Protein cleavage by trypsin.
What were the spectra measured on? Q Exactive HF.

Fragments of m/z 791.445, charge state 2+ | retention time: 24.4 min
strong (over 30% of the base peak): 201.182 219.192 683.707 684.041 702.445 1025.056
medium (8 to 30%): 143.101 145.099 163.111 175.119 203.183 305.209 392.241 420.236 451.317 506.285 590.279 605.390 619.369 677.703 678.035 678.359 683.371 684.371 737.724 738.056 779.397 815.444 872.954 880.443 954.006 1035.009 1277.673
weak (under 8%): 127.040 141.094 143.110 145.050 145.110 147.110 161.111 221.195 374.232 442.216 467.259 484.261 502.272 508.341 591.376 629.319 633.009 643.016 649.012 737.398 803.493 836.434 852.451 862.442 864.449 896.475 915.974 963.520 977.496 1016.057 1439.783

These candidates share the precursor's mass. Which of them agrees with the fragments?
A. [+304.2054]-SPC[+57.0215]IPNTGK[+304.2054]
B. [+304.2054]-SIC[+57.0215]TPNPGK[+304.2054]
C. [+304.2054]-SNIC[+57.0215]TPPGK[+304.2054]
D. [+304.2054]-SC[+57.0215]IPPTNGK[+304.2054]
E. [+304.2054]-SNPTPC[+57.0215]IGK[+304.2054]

Selected: C, [+304.2054]-SNIC[+57.0215]TPPGK[+304.2054]. Per candidate, the matched b and y ions number 3 for A, 5 for B, 12 for C, 3 for D and 4 for E.

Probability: 99%
Ion assignments: 451.317 -> y1+, 508.341 -> y2+, 605.390 -> y3+, 702.445 -> y4+, 803.493 -> y5+, 963.520 -> y6+, 392.241 -> b1+, 506.285 -> b2+, 619.369 -> b3+, 779.397 -> b4+, 880.443 -> b5+, 977.496 -> b6+, 862.442 -> b5-H2O+, 591.376 -> a3+, 852.451 -> a5+, 305.209 -> tag ion